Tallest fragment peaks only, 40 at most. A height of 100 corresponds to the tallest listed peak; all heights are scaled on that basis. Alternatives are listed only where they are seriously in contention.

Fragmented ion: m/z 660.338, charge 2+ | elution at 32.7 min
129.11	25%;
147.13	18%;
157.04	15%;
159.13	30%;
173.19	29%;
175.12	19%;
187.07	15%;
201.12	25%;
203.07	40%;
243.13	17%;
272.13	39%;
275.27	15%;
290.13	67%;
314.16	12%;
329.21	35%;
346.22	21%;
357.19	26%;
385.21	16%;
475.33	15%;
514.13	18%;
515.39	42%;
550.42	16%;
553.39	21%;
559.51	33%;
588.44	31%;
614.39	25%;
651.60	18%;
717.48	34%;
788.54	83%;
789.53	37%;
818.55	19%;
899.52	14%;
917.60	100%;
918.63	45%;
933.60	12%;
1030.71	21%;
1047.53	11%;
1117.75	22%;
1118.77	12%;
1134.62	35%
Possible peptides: {"SDSLEAELEAKK": "99%"}
Formula: C55H94N14O23
Share of listed intensity explained: 67%
Bonds covered: 10 of 11
Species: Toxoplasma gondii
Precursor neutral mass: 1318.661 Da
Stretches of unproven order: S1-D2
Matched peaks: 129.11: y1-H2O, 147.13: y1, 175.12: a2, 203.07: b2, 272.13: b3-H2O, 275.27: y2, 290.13: b3, 346.22: y3, 385.21: b4-H2O, 475.33: y4, 514.13: b5-H2O, 550.42: y10-H2O++, 559.51: y10++, 588.44: y5, 651.60: precursor-H2O++, 717.48: y6, 788.54: y7, 789.53: y7 iso1, 899.52: y8-H2O, 917.60: y8, 918.63: y8 iso1, 1030.71: y9, 1117.75: y10, 1118.77: y10 iso1

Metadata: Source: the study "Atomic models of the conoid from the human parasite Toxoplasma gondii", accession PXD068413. This sample is of Toxoplasma gondii origin. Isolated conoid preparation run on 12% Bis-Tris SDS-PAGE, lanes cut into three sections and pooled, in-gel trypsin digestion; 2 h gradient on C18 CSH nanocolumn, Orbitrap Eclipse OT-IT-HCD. Enzyme: trypsin. Measurements were performed with Orbitrap Eclipse as the instrument. Low-resolution MS/MS; allow 0.5 m/z on fragment masses.